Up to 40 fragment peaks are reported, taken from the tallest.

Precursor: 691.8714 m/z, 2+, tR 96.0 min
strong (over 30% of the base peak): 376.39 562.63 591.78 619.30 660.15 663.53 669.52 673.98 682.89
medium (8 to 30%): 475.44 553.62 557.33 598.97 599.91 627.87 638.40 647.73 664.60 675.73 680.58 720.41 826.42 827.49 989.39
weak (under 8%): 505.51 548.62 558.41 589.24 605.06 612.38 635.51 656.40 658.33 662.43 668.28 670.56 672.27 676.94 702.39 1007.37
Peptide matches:
1) EAFSDGITSVK[TMT6plex]	99%
Formula: C58[13C]4H100N13[15N]O21; Intensity explained: 41%; Backbone bonds with an ion: 5 of 10; Residues whose order the peaks leave open: E1-A2, F3-I7
Ions assigned: y1 (376.39), y2 (475.44), y3 (562.63), y4 (663.53), y9++ (591.78), b7 (720.41), b6-H2O (589.24), b7-H2O (702.39), precursor-H2O++ (682.89), y4 isotope (664.60)

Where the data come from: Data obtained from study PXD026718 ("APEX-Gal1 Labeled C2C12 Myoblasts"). The sample under study is from Mus musculus. The sample: strain: C2C12; material: myoblast cells; treatment: APEX-galectin-1 proximity labeling; extract: streptavidin enrichment of biotinylated proteins. Digestion: trypsin. Fragmentation: CID; instrument: Orbitrap Fusion. Expect fragment mass errors of up to 0.5 m/z.